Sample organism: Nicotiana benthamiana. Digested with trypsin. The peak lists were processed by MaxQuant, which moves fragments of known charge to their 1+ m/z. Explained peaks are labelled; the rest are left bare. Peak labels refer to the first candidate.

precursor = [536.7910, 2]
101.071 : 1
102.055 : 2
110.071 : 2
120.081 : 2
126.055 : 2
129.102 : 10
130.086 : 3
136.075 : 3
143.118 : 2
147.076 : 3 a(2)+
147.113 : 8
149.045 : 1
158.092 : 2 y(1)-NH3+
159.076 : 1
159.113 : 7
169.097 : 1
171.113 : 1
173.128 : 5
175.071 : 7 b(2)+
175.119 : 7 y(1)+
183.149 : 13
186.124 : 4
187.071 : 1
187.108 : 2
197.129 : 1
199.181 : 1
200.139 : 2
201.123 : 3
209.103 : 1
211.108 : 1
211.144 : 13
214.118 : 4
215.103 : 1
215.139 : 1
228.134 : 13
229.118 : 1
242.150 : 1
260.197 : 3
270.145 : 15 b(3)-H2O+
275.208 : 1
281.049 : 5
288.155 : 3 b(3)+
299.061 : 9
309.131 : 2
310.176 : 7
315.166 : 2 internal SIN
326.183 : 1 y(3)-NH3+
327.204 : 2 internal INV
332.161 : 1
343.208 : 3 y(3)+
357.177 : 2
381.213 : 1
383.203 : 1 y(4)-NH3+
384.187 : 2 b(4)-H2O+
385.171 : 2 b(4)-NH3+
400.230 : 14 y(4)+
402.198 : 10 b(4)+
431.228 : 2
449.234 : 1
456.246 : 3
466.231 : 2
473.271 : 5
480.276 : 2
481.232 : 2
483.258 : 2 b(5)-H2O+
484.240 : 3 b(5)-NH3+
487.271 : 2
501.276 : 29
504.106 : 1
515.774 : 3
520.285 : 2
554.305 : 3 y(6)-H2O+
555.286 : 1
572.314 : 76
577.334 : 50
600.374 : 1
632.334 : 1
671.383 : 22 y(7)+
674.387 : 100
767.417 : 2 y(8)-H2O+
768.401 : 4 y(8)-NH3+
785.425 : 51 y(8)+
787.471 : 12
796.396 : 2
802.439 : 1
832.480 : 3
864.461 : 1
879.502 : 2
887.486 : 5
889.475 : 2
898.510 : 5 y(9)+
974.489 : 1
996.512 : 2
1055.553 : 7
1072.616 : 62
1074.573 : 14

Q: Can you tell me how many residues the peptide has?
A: Peptide length = 11 residues.

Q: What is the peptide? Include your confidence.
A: SSINVATGPAR
ID confidence: high

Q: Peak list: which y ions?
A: y1, y3, y4, y7, y8 and y9.